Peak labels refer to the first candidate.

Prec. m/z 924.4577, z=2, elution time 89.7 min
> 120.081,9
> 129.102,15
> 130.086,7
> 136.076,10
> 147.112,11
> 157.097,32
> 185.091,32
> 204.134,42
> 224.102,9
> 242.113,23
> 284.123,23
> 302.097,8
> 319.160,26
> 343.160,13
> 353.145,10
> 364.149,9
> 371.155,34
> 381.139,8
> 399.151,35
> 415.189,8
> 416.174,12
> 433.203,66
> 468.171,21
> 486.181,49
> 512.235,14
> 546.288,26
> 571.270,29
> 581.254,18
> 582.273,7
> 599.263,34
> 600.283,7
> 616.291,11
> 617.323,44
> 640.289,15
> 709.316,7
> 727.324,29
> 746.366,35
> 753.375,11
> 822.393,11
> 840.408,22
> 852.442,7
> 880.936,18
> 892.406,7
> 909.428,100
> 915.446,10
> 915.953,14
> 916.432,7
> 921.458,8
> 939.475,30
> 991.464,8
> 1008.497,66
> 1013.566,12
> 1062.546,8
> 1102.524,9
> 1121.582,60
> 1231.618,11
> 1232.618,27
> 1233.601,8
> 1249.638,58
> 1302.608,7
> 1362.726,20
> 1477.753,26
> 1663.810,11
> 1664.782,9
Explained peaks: 147.112 (y1 +K), 204.134 (y2 +G), 319.160 (y3 +D), 433.203 (y4 +N), 546.288 (y5 +I), 617.323 (y6 +A), 746.366 (y7 +E), 909.428 (y8 +Y), 1008.497 (y9 +V), 1121.582 (y10 +L), 1249.638 (y11 +Q), 1362.726 (y12 +I), 1477.753 (y13 +D), 1663.810 (y15 +GE), 880.936 (y16^2 +P), 185.091 (b2 +SP), 242.113 (b3 +G), 371.155 (b4 +E), 486.181 (b5 +D), 599.263 (b6 +I), 727.324 (b7 +Q), 840.408 (b8 +L), 939.475 (b9 +V), 1302.608 (b12 +YEA), 129.102 (y1-H2O), 130.086 (y1-NH3), 415.189 (y4-H2O), 416.174 (y4-NH3), 892.406 (y8-NH3), 991.464 (y9-NH3), 1231.618 (y11-H2O), 1232.618 (y11-NH3), 224.102 (b3-H2O), 353.145 (b4-H2O), 468.171 (b5-H2O), 581.254 (b6-H2O), 709.316 (b7-H2O), 822.393 (b8-H2O), 921.458 (b9-H2O), 157.097 (a2), 343.160 (a4), 571.270 (a6), 915.446 (parent-H2O^2), 284.123 (int(PGE)), 302.097 (int(GED)), 364.149 (int(YEA)), 399.151 (int(PGED)), 512.235 (int(PGEDI)), 640.289 (int(PGEDIQ)), 136.076 (Imm-Y), 915.953 (parent-H2O^2 isotope)
Match: SPGEDIQLVYEAINDGK (99%)
Modifications: none; Formula: C80H126N20O30; Explained intensity: 92%

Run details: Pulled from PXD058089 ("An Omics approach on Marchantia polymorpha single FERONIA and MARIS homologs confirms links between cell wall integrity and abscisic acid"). The sample analysed here came from Marchantia polymorpha. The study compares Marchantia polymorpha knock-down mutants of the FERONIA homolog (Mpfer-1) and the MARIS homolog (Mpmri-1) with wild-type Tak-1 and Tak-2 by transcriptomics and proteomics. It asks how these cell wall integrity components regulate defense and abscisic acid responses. The sample: run type: fraction series; material: thallus with rhizoids; pooled conditions: Tak-1, Tak-2, Mpfer-1, Mpmri-1; extract: strong cation exchange fractionation; fraction: SCX fraction 6. Peptides were generated by digestion with trypsin. Acquired on Q Exactive Plus with HCD.